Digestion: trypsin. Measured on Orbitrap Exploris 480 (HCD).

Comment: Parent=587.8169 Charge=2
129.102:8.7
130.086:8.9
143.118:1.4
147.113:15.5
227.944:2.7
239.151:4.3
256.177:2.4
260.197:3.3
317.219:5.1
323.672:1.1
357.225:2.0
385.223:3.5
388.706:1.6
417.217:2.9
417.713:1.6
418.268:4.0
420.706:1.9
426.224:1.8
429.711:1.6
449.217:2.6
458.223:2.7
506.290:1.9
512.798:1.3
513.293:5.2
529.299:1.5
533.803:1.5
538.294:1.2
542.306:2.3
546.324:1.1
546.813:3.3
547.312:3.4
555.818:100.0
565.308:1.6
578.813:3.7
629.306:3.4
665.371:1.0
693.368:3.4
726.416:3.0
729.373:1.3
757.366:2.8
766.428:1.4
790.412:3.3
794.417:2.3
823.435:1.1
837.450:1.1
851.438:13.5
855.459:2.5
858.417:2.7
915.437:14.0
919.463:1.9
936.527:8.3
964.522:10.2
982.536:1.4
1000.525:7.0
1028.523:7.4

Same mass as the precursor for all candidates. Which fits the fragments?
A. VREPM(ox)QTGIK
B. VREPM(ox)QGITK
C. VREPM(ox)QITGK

Option A. Number of matched b and y ions: 17 for A, 11 for B and 11 for C.

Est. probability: 0.98
What each peak is: 147.113 y(1); 260.197 y(2); 317.219 y(3); 418.268 y(4); 546.324 y(5); 693.368 y(6); 790.412 y(7); 919.463 y(8); 256.177 b(2); 385.223 b(3); 629.306 b(5); 757.366 b(6); 858.417 b(7); 429.711 b(7)²⁺; 915.437 b(8); 458.223 b(8)²⁺; 1028.523 b(9); 129.102 y(1)-H2O; 130.086 y(1)-NH3; 529.299 y(5)-NH3; 726.416 y(7)-CH4SO; 855.459 y(8)-CH4SO; 239.151 b(2)-NH3; 565.308 b(5)-CH4SO; 794.417 b(7)-CH4SO; 420.706 b(7)-H2O²⁺; 851.438 b(8)-CH4SO; 449.217 b(8)-H2O²⁺; 964.522 b(9)-CH4SO; 357.225 a(3); 729.373 a(6); 1000.525 a(9); 555.818 prec-CH4SO²⁺; 578.813 prec-H2O²⁺